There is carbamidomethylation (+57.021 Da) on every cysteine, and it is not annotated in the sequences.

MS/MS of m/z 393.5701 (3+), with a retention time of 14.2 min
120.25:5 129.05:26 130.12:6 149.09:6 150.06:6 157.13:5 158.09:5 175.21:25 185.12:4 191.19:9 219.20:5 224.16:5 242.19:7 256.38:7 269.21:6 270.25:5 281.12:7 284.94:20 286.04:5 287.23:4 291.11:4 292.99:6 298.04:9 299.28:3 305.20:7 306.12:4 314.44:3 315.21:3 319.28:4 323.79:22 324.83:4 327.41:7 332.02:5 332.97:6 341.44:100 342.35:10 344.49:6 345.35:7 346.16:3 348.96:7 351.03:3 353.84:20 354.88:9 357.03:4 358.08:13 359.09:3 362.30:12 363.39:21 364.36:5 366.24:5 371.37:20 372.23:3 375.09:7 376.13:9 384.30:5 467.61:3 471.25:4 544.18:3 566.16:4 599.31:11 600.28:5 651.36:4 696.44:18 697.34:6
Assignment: unknown

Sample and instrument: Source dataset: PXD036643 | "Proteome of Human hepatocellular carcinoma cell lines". The specimen is from Homo sapiens. The sample: run type: fraction series; strain: HCCLM3; material: cultured cells; health: hepatocellular carcinoma; medium: DMEM with 10% fetal bovine serum; extract: whole-cell lysate tryptic peptides, high-pH reversed-phase fractionated; fraction: 6. For digestion, trypsin was used. The fragmentation method was HCD, and the measurements were made on Q Exactive HF. Fragments were measured at unit resolution, so match them within 0.5 m/z.